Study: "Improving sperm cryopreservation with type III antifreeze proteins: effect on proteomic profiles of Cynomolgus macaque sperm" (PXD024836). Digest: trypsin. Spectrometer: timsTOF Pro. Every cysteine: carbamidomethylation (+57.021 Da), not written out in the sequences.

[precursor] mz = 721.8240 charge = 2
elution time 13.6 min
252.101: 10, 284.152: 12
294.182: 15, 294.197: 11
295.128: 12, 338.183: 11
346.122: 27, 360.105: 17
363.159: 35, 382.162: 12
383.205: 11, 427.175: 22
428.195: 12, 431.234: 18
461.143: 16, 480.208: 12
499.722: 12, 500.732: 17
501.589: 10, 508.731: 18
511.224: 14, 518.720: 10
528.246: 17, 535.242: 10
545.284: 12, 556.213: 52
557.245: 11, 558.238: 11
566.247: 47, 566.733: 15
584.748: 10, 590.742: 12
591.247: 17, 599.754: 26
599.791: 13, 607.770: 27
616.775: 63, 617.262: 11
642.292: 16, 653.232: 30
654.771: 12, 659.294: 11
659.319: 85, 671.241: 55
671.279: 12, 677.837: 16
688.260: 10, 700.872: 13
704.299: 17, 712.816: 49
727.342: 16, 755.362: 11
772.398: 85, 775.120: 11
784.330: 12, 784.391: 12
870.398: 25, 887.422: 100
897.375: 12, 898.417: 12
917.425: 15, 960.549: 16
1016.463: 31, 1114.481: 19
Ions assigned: 284.152 is a3 | 294.182 is y2 | 346.122 is internal TDE | 427.175 is b4 | 431.234 is y3 | 461.143 is internal TDED | 499.722 is y8-H2O++ | 508.731 is y8++ | 528.246 is y4-NH3 | 556.213 is b5 | 557.245 is y9-H2O++ | 566.247 is y9++ | 607.770 is y10-H2O++ | 616.775 is y10++ | 642.292 is y5-NH3 | 653.232 is b6-H2O | 659.319 is y5 | 671.241 is b6 | 712.816 is p-H2O++ | 755.362 is y6-NH3 | 772.398 is y6 | 784.330 is b7 | 870.398 is y7-NH3 | 887.422 is y7 | 1016.463 is y8
Proposed peptide: [Glu->pyro-Glu]-EVTDEDLNNHFK (75%)
Precursor neutral mass: 1441.633 Da